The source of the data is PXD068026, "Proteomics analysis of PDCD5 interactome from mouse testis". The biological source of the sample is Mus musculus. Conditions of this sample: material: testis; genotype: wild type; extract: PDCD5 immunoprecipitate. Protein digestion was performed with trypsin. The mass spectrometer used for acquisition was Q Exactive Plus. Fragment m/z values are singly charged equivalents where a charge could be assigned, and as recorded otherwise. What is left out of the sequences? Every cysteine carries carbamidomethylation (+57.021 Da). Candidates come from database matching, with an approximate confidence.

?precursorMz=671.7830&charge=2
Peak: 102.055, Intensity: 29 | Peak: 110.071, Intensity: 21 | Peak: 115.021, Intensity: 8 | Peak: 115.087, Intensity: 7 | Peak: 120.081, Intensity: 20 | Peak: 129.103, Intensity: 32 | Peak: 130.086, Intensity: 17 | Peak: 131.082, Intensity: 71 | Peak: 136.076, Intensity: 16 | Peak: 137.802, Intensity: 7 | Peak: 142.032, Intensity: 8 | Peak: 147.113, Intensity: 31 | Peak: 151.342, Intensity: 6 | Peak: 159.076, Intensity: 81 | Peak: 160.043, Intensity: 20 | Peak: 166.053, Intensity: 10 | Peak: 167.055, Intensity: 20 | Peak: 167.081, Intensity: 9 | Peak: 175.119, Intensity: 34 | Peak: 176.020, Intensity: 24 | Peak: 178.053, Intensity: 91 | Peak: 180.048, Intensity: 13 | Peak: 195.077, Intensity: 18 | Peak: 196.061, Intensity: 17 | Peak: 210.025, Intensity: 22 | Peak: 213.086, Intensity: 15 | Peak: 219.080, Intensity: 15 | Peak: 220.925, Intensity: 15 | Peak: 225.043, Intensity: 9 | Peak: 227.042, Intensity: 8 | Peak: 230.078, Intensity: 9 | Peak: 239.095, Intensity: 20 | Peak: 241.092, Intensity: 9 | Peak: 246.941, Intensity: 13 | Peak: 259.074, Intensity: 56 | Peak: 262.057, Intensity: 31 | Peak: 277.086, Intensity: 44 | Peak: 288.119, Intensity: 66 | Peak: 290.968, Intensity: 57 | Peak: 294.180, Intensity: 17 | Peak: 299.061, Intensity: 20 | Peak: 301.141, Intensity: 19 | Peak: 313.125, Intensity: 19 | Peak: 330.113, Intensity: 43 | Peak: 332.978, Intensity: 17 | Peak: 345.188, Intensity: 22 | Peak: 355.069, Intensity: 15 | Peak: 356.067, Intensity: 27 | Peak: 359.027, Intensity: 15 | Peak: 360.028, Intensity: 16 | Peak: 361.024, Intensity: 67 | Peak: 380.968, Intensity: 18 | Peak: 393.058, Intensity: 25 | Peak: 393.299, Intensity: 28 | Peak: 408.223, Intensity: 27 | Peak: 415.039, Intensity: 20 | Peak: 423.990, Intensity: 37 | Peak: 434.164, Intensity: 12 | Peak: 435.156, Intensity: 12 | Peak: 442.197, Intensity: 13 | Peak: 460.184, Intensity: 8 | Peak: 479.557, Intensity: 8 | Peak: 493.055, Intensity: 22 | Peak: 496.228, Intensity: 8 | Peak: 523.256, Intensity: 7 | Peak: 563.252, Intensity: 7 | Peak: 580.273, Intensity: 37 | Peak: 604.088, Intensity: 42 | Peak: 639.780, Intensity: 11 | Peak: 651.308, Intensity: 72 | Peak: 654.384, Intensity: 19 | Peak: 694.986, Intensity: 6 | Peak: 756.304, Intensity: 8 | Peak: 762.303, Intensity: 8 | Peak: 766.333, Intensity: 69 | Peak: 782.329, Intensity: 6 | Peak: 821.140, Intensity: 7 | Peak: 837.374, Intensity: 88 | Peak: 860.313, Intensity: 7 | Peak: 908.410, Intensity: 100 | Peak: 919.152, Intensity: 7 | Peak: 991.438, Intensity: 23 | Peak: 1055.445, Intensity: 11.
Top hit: SAEM[Oxidation]AADAGDNFK (near certain, 99%)
Mods: oxidation on M4
Monoisotopic mass: 1341.5507 Da
Precursor error: +0.6 ppm
Share of listed intensity explained: 40%
Bonds covered: 11 of 12
Protein: Actin-like protein 7B (Actl7b, Q9QY83)
Precursor neutral mass: 1341.551 Da
Peak annotations:
102.055  Imm-E
120.081  Imm-F
129.103  y1-H2O+
130.086  y1-NH3+
131.082  a2+
147.113  y1+
159.076  b2+
288.119  b3+
294.180  y2+
408.223  y3+
434.164  int GDNF
435.156  b4+
523.256  y4+
563.252  y5-NH3+
580.273  y5+
639.780  precursor-CH4SO++
651.308  y6+
766.333  y7+
837.374  y8+
908.410  y9+
1055.445  y10+